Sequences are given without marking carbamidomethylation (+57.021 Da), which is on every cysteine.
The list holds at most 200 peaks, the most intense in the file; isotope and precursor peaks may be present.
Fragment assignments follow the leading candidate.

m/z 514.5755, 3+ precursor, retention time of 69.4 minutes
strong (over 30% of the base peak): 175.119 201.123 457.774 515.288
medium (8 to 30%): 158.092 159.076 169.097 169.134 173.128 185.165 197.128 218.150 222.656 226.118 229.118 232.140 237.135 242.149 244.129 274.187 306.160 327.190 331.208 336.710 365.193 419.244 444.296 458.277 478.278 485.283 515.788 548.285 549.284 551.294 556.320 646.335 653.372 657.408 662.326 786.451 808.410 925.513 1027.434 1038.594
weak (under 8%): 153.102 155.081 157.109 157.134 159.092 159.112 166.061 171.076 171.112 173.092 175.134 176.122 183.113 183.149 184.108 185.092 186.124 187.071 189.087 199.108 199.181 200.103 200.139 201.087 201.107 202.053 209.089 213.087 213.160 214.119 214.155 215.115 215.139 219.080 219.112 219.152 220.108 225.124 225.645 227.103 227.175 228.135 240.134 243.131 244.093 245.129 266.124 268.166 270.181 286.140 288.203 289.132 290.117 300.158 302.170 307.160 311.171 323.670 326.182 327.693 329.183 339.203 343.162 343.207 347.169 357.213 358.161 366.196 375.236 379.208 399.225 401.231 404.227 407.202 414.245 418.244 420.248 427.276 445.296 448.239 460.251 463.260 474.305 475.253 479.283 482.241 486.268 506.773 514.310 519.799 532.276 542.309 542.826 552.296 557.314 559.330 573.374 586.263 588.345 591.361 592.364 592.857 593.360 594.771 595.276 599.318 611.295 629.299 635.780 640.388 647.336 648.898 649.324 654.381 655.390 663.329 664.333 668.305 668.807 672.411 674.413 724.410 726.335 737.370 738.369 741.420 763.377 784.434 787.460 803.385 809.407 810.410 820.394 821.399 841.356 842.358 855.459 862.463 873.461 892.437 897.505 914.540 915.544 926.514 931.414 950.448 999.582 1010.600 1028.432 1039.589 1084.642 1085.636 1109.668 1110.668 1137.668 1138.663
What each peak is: 159.08: b(2), 159.09: imm. W, 200.14: y(2)-H2O, 201.12: y(2)-NH3, 218.15: y(2), 219.15: y(2) M+1, 306.16: y(5)^2, 329.18: y(3)-H2O, 448.24: y(4), 611.30: y(5), 635.78: y(10)^2, 726.34: y(6), 841.36: y(7), 842.36: y(7) M+1, 931.41: b(8), 1027.43: y(8), 1028.43: y(8) M+1
Top candidate: ASLDKWDDYTEAK (prob. 90%)
PTMs: none
Calculated mass: 1540.7046 Da
Mass error: +0.1 ppm
Matched intensity: 9%
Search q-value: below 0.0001
Protein match: NDP-polyphosphate phosphotransferase 2 (ppk2, Q5LU04)
Location: 250-262

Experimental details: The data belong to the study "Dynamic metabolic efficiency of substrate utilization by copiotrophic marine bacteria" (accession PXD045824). The study's record names Alteromonas macleodii and Ruegeria pomeroyi DSS-3. Sample details: strain: DSS-3; material: cells; medium: glucose + acetate. The protein sample was treated with trypsin for digestion. The instrument used was Orbitrap Fusion.